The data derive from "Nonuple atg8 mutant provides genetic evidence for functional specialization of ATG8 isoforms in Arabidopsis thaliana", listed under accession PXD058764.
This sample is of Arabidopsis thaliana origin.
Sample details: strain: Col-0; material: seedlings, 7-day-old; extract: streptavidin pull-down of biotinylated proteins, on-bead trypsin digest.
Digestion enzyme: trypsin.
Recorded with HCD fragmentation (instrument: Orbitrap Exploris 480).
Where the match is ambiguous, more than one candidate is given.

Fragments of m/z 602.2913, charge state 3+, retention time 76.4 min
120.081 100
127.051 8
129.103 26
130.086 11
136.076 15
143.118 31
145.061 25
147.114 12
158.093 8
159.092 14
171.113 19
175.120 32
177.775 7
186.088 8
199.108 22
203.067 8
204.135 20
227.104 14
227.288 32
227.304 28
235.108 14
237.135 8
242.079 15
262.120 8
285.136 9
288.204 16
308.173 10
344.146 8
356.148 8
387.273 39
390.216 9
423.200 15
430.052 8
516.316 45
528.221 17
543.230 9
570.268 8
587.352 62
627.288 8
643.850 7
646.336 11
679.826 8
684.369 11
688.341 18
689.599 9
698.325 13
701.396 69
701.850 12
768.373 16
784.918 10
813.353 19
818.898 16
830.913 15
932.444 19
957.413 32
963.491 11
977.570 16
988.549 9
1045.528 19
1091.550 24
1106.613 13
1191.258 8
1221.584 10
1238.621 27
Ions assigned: 175.12 [y1]; 288.20 [y2]; 387.27 [y3]; 516.32 [y4]; 587.35 [y5]; 701.40 [y6]; 963.49 [y8]; 1091.55 [y9]; 1238.62 [y10]; 688.34 [y11 2+]; 830.91 [y14 2+]; 145.06 [b2]; 957.41 [b9]; 158.09 [y1-NH3]; 684.37 [y6-NH3]; 1221.58 [y10-NH3]; 679.83 [y11-NH3 2+]; 127.05 [b2-H2O]; 242.08 [b3-H2O]; 143.12 [AV-CO internal]; 171.11 [AV internal]; 186.09 [NA internal]; 203.07 [SD internal]; 237.14 [VH internal]; 262.12 [FN internal]; 285.14 [HF internal]; 308.17 [AVH internal]; 423.20 [DAVH internal]; 528.22 [HFQD internal]; 120.08 [F immonium]
Putative peptide: GSDAVHFQDFNAEVLR
Chance of being right: 99%
Modified residues: none; Molecular formula: C79H117N23O26; Theoretical neutral mass: 1803.8540 Da; Matched intensity: 60%; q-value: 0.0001; Residues whose order the peaks leave open: G1-S2, D3-V5